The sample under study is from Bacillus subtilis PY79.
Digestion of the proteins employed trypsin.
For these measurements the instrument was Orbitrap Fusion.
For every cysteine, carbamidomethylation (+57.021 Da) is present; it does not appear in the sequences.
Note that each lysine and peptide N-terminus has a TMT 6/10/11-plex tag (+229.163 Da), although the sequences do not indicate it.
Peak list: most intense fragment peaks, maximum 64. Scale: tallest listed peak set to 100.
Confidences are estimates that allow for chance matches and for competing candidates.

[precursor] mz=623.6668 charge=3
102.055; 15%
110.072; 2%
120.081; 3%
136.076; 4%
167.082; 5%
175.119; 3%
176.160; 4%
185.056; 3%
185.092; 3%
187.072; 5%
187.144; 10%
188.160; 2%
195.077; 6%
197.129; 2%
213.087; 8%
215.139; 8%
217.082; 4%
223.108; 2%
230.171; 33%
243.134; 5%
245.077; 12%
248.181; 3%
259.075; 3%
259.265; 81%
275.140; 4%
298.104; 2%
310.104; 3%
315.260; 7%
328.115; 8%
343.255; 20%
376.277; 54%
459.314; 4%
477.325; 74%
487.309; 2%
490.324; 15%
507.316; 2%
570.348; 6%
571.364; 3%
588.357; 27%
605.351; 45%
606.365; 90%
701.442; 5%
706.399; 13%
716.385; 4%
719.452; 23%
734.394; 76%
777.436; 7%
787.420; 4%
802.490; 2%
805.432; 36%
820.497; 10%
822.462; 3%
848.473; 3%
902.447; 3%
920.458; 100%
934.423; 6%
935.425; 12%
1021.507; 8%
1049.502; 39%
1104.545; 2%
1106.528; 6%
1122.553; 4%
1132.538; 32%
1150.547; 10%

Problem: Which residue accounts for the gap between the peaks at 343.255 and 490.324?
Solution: Delta = 147.069; match: phenylalanine (F) (residue mass 147.068).

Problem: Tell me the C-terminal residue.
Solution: Lysine (K).

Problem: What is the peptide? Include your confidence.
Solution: LFDEADETLETK
Probability correct: 99%

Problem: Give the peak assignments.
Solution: 376.277: y1 | 477.325: y2 | 606.365: y3 | 719.452: y4 | 820.497: y5 | 343.255: b1 | 490.324: b2 | 605.351: b3 | 734.394: b4 | 805.432: b5 | 920.458: b6 | 1049.502: b7 | 1150.547: b8 | 459.314: y2-H2O | 588.357: y3-H2O | 701.442: y4-H2O | 802.490: y5-H2O | 716.385: b4-H2O | 787.420: b5-H2O | 902.447: b6-H2O | 1132.538: b8-H2O | 315.260: a1 | 706.399: a4 | 777.436: a5 | 1021.507: a7 | 1122.553: a8 | 187.072: internal AD | 187.144: internal TL-CO | 197.129: internal TL-H2O | 215.139: internal TL | 217.082: internal DE-CO | 243.134: internal LE | 245.077: internal DE | 102.055: immonium E | 120.081: immonium F | 230.171: tag ion

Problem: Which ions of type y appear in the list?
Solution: y1, y2, y3, y4 and y5.

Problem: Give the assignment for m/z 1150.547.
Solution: Peak at m/z 1150.547, assigned b8: the first 8 residues (LFDEADET), charge 1+.

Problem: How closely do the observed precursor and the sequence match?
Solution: The computed m/z is 623.6680; the error is therefore -1.9 ppm.